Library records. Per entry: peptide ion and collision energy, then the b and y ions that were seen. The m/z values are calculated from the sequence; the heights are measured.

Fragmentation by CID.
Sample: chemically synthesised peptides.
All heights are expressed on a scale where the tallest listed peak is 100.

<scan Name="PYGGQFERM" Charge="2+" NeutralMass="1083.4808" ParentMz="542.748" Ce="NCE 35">
<m_z>261.123 306.159 318.145 375.166 435.202 468.222 494.221 503.225 582.270 650.293 710.329 767.350 779.336 824.372 987.435</m_z>
<y>17 7 5 3 7 18 9 5 14 2 5 9 3 100 19</y>
<annotation>"b2" "y2" "b3" "b4" "y3" "b8(2+)" "y8(2+)" "b5" "y4" "b6" "y5" "y6" "b7" "y7" "y8"</annotation>
</scan>

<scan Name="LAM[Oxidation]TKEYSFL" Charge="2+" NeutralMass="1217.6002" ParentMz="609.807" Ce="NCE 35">
<m_z>185.128 279.170 332.164 366.202 393.705 427.210 433.212 470.726 517.747 529.266 544.260 553.265 561.307 658.308 690.349 786.403 853.412 887.451 940.444 1034.486 1087.513 1105.523</m_z>
<y>4 33 11 14 5 2 11 7 45 9 100 26 12 7 11 14 39 33 57 25 27 5</y>
<annotation>"b2" "y2" "b3" "y3" "y6(2+)" "b7(2+)" "b4" "b8(2+)" "y8(2+)" "y4" "b9(2+)" "y9(2+)" "b5" "y5" "b6" "y6" "b7" "y7" "b8" "y8" "b9" "y9"</annotation>
</scan>

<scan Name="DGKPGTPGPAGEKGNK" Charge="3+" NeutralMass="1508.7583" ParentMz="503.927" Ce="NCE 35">
<m_z>301.151 316.672 318.177 398.203 400.717 404.203 429.227 439.722 446.272 455.225 477.754 532.754 556.273 575.315 596.801 605.315 625.312 632.336 653.325 669.362 682.334 703.373 710.347 800.426</m_z>
<y>2 1 1 1 7 2 2 2 2 2 12 5 6 2 17 100 1 6 1 2 3 1 4 1</y>
<annotation>"b3" "y6(2+)" "y3" "b4" "y8(2+)" "b9(2+)" "y9(2+)" "b10(2+)" "y4" "b5" "y10(2+)" "b12(2+)" "b6" "y5" "b13(2+)" "y13(2+)" "b14(2+)" "y6" "b7" "y14(2+)" "b15(2+)" "y7" "b8" "y8"</annotation>
</scan>

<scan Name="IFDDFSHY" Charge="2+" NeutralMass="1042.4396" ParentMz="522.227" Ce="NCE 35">
<m_z>182.081 261.160 319.140 376.187 392.151 406.172 431.690 465.685 491.214 553.241 638.282 668.267 783.294 862.373 930.363</m_z>
<y>7 31 1 6 2 5 14 4 10 7 2 11 100 7 16</y>
<annotation>"y1" "b2" "y2" "b3" "y6(2+)" "y3" "b7(2+)" "y7(2+)" "b4" "y4" "b5" "y5" "y6" "b7" "y7"</annotation>
</scan>

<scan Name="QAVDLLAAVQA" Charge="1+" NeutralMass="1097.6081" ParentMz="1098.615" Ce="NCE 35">
<m_z>527.282 572.340 640.366 685.424 711.404 782.441 881.509 1009.568</m_z>
<y>1 1 5 1 13 36 100 32</y>
<annotation>"b5" "y6" "b6" "y7" "b7" "b8" "b9" "b10"</annotation>
</scan>

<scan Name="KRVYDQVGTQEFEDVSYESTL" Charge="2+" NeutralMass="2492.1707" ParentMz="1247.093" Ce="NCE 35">
<m_z>384.272 449.224 547.335 588.312 612.288 652.833 662.362 699.320 726.367 790.421 790.889 798.388 848.402 889.489 897.936 913.415 941.453 946.510 1022.984 1042.458 1047.558 1087.505 1131.021 1175.617 1181.545 1183.045 1189.526 1304.659 1318.568 1446.627 1451.728 1547.675 1580.770 1604.696 1695.797 1703.765 1794.866 1831.823 1881.898 1946.850</m_z>
<y>2 3 3 3 13 8 95 11 8 23 6 18 11 68 16 11 19 23 42 3 16 100 45 37 76 53 19 61 6 5 27 3 42 11 81 5 69 23 15 3</y>
<annotation>"b3" "y4" "b4" "b10(2+)" "y5" "b11(2+)" "b5" "y6" "b12(2+)" "b6" "b13(2+)" "y7" "b14(2+)" "b7" "b15(2+)" "y8" "b16(2+)" "b8" "b17(2+)" "y9" "b9" "b18(2+)" "b19(2+)" "b10" "b20(2+)" "y20(2+)" "y10" "b11" "y11" "y12" "b12" "y13" "b13" "y14" "b14" "y15" "b15" "y16" "b16" "y17"</annotation>
</scan>

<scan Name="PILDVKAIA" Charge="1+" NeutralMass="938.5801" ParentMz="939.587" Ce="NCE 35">
<m_z>402.271 439.255 501.340 538.324 666.419 737.456 850.540</m_z>
<y>2 5 2 10 16 32 100</y>
<annotation>"y4" "b4" "y5" "b5" "b6" "b7" "b8"</annotation>
</scan>

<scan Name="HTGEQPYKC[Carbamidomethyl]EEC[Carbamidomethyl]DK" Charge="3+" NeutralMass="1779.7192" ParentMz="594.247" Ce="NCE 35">
<m_z>239.114 407.180 420.647 422.170 425.178 484.694 551.213 553.237 614.752 615.764 678.782 680.256 771.814 813.353 817.814 822.337 840.286 968.381 1228.497</m_z>
<y>14 9 9 14 9 9 14 23 14 5 14 14 73 18 32 100 41 18 5</y>
<annotation>"b2" "b7(2+)" "y6(2+)" "y3" "b4" "y7(2+)" "y4" "b5" "y9(2+)" "b10(2+)" "y10(2+)" "y5" "y12(2+)" "b7" "b13(2+)" "y13(2+)" "y6" "y7" "y9"</annotation>
</scan>

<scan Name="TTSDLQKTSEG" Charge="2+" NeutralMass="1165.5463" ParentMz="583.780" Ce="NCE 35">
<m_z>203.103 205.082 292.114 387.703 393.162 405.162 438.227 439.217 482.733 518.246 521.257 533.257 546.264 646.304 649.315 762.399 774.399 875.447 877.426 962.479 964.458</m_z>
<y>19 6 11 4 11 9 8 2 26 34 100 19 92 23 45 15 17 25 11 32 75</y>
<annotation>"b2" "y2" "y3" "b7(2+)" "y4" "b4" "b8(2+)" "y8(2+)" "y9(2+)" "b5" "y5" "y10(2+)" "b10(2+)" "b6" "y6" "y7" "b7" "b8" "y8" "b9" "y9"</annotation>
</scan>

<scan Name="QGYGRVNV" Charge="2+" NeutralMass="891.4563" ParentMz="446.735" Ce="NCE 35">
<m_z>186.087 232.129 331.198 349.151 354.195 382.706 388.196 487.299 544.320 562.273 661.342 707.383 764.405 775.385</m_z>
<y>11 35 22 15 20 11 100 9 25 2 12 12 14 14</y>
<annotation>"b2" "y2" "y3" "b3" "y6(2+)" "y7(2+)" "b7(2+)" "y4" "y5" "b5" "b6" "y6" "y7" "b7"</annotation>
</scan>

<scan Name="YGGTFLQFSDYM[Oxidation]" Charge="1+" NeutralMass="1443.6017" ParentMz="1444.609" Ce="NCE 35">
<m_z>444.144 531.176 639.314 678.244 767.372 806.303 914.441 919.387 1001.473 1066.455 1116.500 1167.503 1224.524 1279.563 1281.546</m_z>
<y>2 2 4 18 24 28 44 22 10 15 100 4 17 83 2</y>
<annotation>"y3" "y4" "b6" "y5" "b7" "y6" "b8" "y7" "b9" "y8" "b10" "y9" "y10" "b11" "y11"</annotation>
</scan>